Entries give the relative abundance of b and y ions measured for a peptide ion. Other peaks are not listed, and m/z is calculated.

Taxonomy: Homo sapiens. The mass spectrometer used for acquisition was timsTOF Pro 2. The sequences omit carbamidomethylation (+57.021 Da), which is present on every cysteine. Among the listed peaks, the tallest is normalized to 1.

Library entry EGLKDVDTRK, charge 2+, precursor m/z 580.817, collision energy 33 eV
• 1014.521 → 0.57 (b9)
• 861.479 → 0.53 (y7)
• 757.373 → 0.19 (b7)
• 733.384 → 0.68 (y6)
• 618.357 → 0.09 (y5)
• 543.277 → 1.00 (b5)
• 519.289 → 0.44 (y4)
• 404.262 → 0.41 (y3)

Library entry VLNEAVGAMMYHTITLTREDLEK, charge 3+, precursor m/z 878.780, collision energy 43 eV
• 1455.780 → 0.06 (y12)
• 1217.674 → 0.12 (y10)
• 1211.591 → 0.44 (y21^2)
• 1154.569 → 0.33 (y20^2)
• 1090.048 → 0.43 (y19^2)
• 1054.529 → 0.45 (y18^2)
• 1004.995 → 0.49 (y17^2)
• 976.484 → 0.49 (y16^2)
• 940.966 → 0.38 (y15^2)
• 890.458 → 0.33 (y7)
• 875.446 → 0.33 (y14^2)
• 809.925 → 0.48 (y13^2)
• 754.409 → 0.45 (b8)
• 683.372 → 0.25 (b7)
• 626.351 → 0.35 (b6)
• 527.282 → 1.00 (b5)
• 327.203 → 0.47 (b3)

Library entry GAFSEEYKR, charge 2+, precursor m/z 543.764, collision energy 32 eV
• 958.463 → 0.18 (y7)
• 811.394 → 1.00 (y6)
• 784.315 → 0.10 (b7)
• 724.362 → 0.22 (y5)
• 621.251 → 0.06 (b6)
• 595.320 → 0.39 (y4)
• 466.277 → 0.50 (y3)
• 363.166 → 0.09 (b4)

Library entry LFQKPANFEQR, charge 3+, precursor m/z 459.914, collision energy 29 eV
• 989.516 → 0.42 (y8)
• 861.421 → 0.89 (y7)
• 799.446 → 0.45 (b7)
• 764.369 → 0.42 (y6)
• 693.331 → 0.56 (y5)
• 632.825 → 0.85 (y10^2)
• 579.289 → 0.56 (y4)
• 432.220 → 0.50 (y3)
• 290.148 → 1.00 (y4^2)
• 261.160 → 0.44 (b2)

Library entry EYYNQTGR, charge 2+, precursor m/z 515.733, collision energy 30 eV
• 901.416 → 0.43 (y7)
• 856.347 → 0.58 (b7)
• 738.353 → 0.61 (y6)
• 575.290 → 0.64 (y5)
• 461.247 → 1.00 (y4)
• 232.140 → 0.89 (y2)

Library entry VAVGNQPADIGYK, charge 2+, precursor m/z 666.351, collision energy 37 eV
• 1232.627 → 0.12 (y12)
• 1161.590 → 0.25 (y11)
• 1062.521 → 0.09 (y10)
• 1005.500 → 0.22 (y9)
• 891.457 → 0.02 (y8)
• 852.421 → 0.06 (b9)
• 763.398 → 0.45 (y7)
• 666.357 → 1.00 (b7)
• 666.346 → 0.32 (y6)
• 595.309 → 0.13 (y5)
• 569.304 → 0.12 (b6)
• 480.282 → 0.30 (y4)
• 441.246 → 0.14 (b5)
• 367.198 → 0.24 (y3)

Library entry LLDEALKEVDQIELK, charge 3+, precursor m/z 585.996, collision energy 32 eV
• 1214.699 → 0.63 (y10)
• 1101.615 → 0.44 (y9)
• 973.520 → 0.75 (y8)
• 821.949 → 0.86 (y14^2)
• 765.406 → 0.88 (y13^2)
• 745.409 → 0.54 (y6)
• 630.382 → 0.45 (y5)
• 607.853 → 1.00 (y10^2)
• 551.311 → 0.84 (y9^2)
• 542.282 → 0.33 (b5)
• 487.264 → 0.89 (y8^2)

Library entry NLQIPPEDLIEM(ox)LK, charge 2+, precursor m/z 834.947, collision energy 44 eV
• 1313.702 → 0.31 (y11)
• 1200.618 → 0.51 (y10)
• 469.277 → 0.56 (b4)
• 407.232 → 1.00 (y3)
• 356.193 → 0.48 (b3)

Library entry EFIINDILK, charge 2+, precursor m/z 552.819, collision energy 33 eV
• 828.519 → 0.62 (y7)
• 715.435 → 0.83 (y6)
• 602.351 → 0.54 (y5)
• 488.308 → 0.41 (y4)
• 373.281 → 0.65 (y3)
• 277.118 → 0.66 (b2)
• 260.197 → 1.00 (y2)

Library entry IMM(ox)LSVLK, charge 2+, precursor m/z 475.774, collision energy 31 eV
• 837.457 → 1.00 (y7)
• 706.417 → 0.67 (y6)
• 691.352 → 0.66 (b6)
• 559.381 → 0.88 (y5)
• 505.251 → 0.68 (b4)
• 446.297 → 0.59 (y4)
• 260.197 → 0.87 (y2)

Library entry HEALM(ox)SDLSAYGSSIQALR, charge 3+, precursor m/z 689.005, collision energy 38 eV
• 1291.562 → 0.05 (b12)
• 1265.685 → 0.24 (y12)
• 1152.601 → 0.36 (y11)
• 1071.478 → 0.46 (b10)
• 1065.569 → 0.32 (y10)
• 1000.440 → 0.54 (b9)
• 994.532 → 1.00 (y9)
• 913.408 → 0.30 (b8)
• 831.468 → 0.99 (y8)
• 800.324 → 0.56 (b7)
• 774.447 → 0.61 (y7)
• 687.415 → 0.53 (y6)
• 685.297 → 0.36 (b6)
• 600.383 → 0.48 (y5)
• 598.265 → 0.66 (b5)
• 500.724 → 0.44 (b9^2)
• 487.299 → 0.55 (y4)
• 457.208 → 0.45 (b8^2)
• 451.230 → 0.63 (b4)
• 400.666 → 0.47 (b7^2)
• 343.152 → 0.61 (b6^2)
• 338.146 → 0.38 (b3)
• 299.636 → 0.50 (b5^2)